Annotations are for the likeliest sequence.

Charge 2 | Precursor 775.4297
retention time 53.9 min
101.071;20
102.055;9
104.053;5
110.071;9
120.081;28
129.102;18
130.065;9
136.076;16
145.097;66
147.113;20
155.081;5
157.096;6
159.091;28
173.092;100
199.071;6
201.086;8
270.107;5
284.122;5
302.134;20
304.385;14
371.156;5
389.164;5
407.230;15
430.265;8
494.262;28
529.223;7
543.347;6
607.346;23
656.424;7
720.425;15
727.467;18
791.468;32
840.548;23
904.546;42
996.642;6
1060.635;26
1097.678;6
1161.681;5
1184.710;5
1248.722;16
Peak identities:
- 173.092: b2
- 145.097: a2
- 904.546: y8
- 791.468: y7
- 494.262: y4
- 1060.635: y10
- 607.346: y5
- 840.548: y8-CH4SO
- 302.134: b3
- 147.113: y1
- 129.102: y1-H2O
- 727.467: y7-CH4SO
- 1248.722: y12
- 720.425: y6
- 407.230: y3
- 102.055: immonium E
- 201.086: internal AE
- 430.265: y4-CH4SO
- 529.223: b6-H2O
- 543.347: y5-CH4SO
- 996.642: y10-CH4SO
- 157.096: internal GV
- 284.122: b3-H2O
- 155.081: b2-H2O
- 1161.681: y11
- 389.164: b4
- 104.053: immonium M
- 371.156: b4-H2O
Assignment: TAESTGVLAILSM[+15.9949]IK (confident, 99%)
Modified residues: oxidation on M13; Formula: C67H120N16O23S; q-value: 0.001; Source protein: Uncharacterized protein (PCOR1329_LOCUS46941, A0ABN9UB51); Measured neutral mass: 1548.845 Da; Order not fixed by the main ion series: T1-A2, G6-V7, M13-I14

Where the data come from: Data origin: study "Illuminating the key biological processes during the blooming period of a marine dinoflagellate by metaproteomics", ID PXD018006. The sample under study is from Prorocentrum donghaiense. Sample conditions: material: cells (field phytoplankton); setting: coastal sea, dinoflagellate bloom area; extract: tryptic peptides, high-pH reversed-phase fraction. The digesting enzyme was trypsin. Spectra from Q Exactive HF, fragmentation method HCD.